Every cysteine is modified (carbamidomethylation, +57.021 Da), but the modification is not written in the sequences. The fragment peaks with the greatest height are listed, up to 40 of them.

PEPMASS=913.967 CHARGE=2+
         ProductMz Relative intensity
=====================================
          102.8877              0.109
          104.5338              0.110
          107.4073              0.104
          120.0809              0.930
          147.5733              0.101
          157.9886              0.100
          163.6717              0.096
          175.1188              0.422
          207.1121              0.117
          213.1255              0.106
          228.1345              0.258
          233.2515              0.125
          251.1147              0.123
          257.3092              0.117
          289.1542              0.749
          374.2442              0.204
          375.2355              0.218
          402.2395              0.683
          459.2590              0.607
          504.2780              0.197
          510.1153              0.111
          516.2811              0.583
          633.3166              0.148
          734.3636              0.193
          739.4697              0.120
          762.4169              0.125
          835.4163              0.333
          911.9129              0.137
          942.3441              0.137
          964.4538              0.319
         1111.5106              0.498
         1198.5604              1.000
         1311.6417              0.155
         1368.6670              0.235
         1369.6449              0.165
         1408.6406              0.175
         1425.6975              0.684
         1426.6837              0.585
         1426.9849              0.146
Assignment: [Formyl]-LFIGGLSFETTEESLR (confidence 0.90)
PTMs: formylation on the N-terminus | Chemical formula: C82H127N19O28 | Cleavages seen: 13 of 15 | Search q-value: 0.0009 | Protein: Heterogeneous nuclear ribonucleoproteins A2/B1 (HNRNPA2B1, P22626) | Location: 23-38 | Order taken from the database: L1-F2, S14-L15
What each peak is:
  175.1188 y1
  375.2355 y3
  504.2780 y4
  633.3166 y5
  734.3636 y6
  835.4163 y7
  964.4538 y8
  1111.5106 y9
  1198.5604 y10
  1311.6417 y11
  1368.6670 y12
  1425.6975 y13
  289.1542 b2
  402.2395 b3
  459.2590 b4
  516.2811 b5
  1408.6406 y13-NH3
  374.2442 a3
  228.1345 internal IGG
  120.0809 immonium F

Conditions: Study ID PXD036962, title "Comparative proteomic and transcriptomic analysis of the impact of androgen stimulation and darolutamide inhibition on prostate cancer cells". Species sampled: Homo sapiens. The sample: strain: VCaP; material: prostate cancer cell line. Peptides were generated by digestion with trypsin. For these measurements the instrument was Q Exactive Plus and fragmentation was done by HCD.